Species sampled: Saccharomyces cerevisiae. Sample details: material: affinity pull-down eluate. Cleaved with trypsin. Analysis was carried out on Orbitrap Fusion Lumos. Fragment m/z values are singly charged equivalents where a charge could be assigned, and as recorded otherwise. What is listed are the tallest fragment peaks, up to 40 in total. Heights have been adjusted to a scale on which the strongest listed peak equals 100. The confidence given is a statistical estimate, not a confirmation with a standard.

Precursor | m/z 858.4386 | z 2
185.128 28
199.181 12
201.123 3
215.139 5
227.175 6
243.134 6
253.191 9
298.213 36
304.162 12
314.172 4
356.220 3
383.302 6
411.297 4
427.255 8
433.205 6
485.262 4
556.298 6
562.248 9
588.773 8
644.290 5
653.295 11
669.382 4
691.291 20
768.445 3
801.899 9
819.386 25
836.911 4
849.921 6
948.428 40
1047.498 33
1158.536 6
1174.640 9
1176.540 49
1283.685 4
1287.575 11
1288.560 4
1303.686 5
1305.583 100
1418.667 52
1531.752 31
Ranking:
#1 LALIEEVEKEEEER - 99%
Modifications: none | Chemical formula: C73H122N18O29 | Calculated mass: 1714.8625 Da | Mass error: +0.1 ppm | Source protein: Protein KRI1 (KRI1, P42846) | Location: 453-466 | Order not fixed by the main ion series: E13-R14
Explained peaks: 185.128 is b2; 199.181 is int LI-CO; 215.139 is int IE-CO; 227.175 is int LI; 243.134 is int IE; 298.213 is b3; 304.162 is y2; 356.220 is int LIE; 383.302 is a4; 411.297 is b4; 427.255 is int ALIE; 433.205 is y3; 485.262 is int LIEE; 562.248 is y4; 588.773 is y9 2+; 644.290 is y10-H2O 2+; 653.295 is y10 2+; 669.382 is b6; 691.291 is y5; 768.445 is b7; 801.899 is y13 2+; 819.386 is y6; 849.921 is precursor-NH3 2+; 948.428 is y7; 1047.498 is y8; 1158.536 is y9-H2O; 1176.540 is y9; 1283.685 is b11; 1287.575 is y10-H2O; 1288.560 is y10-NH3; 1305.583 is y10; 1418.667 is y11; 1531.752 is y12